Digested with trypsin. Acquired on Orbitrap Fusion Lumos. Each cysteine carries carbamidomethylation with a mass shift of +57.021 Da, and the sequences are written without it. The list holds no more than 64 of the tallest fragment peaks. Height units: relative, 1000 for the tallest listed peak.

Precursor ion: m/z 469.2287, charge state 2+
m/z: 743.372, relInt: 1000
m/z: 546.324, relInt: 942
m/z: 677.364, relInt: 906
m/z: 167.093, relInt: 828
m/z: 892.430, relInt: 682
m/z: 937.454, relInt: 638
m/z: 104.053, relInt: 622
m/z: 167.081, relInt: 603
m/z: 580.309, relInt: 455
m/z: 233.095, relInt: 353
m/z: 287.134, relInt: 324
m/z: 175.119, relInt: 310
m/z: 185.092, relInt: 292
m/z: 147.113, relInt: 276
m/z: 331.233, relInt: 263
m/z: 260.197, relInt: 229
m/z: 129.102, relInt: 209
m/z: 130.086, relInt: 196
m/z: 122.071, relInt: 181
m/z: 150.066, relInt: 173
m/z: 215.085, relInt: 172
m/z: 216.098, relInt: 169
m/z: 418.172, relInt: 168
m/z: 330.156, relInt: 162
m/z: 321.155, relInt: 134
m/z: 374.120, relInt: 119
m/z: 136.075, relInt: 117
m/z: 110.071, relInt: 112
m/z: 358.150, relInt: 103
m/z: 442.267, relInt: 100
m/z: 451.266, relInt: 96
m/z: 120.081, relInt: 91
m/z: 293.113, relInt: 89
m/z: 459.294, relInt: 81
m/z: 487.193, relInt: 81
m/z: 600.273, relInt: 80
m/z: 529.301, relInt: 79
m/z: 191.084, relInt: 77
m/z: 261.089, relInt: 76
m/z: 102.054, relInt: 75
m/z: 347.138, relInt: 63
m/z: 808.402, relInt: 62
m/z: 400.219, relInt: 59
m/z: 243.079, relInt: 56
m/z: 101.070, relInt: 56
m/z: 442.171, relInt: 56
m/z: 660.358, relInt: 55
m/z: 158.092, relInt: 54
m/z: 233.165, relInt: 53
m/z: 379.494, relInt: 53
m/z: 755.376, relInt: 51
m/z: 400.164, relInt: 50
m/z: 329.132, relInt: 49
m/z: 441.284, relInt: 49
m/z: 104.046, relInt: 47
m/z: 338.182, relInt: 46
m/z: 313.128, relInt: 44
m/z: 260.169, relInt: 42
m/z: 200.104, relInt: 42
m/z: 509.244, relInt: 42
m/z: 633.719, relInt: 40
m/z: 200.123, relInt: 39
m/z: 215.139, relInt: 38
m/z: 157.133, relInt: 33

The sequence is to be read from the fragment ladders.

The precursor at m/z 469.2287 with charge 2+ has a neutral mass of 936.443 Da.

Reading from the C-terminal end, the y series starts at water plus a proton (19.018):
y1 147.113: +128.095 = K
y2 260.197: +113.084 = L/I
y3 331.233: +71.036 = A
y4 459.294: +128.061 = Q
y5 546.324: +87.030 = S
y6 677.364: +131.040 = M
y7 808.402: +131.038 = M
From: last y ion; to: whole peptide (MH+); difference: 129.05 = E

The matching sequence is EMMSQALK, which has a calculated mass of 936.441 Da. Note that the steps do not separate L from I.

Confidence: confident, 99%
Ions assigned: 101.070 -> imm. Q; 102.054 -> a1; 104.053 -> imm. M; 129.102 -> y1-H2O; 130.086 -> y1-NH3; 147.113 -> y1; 233.095 -> a2; 243.079 -> b2-H2O; 260.197 -> y2; 261.089 -> b2; 287.134 -> int SQA; 331.233 -> y3; 347.138 -> int MSQ; 374.120 -> b3-H2O; 400.219 -> int SQAL; 418.172 -> int MSQA; 441.284 -> y4-H2O; 442.267 -> y4-NH3; 459.294 -> y4; 529.301 -> y5-NH3; 546.324 -> y5; 677.364 -> y6; 808.402 -> y7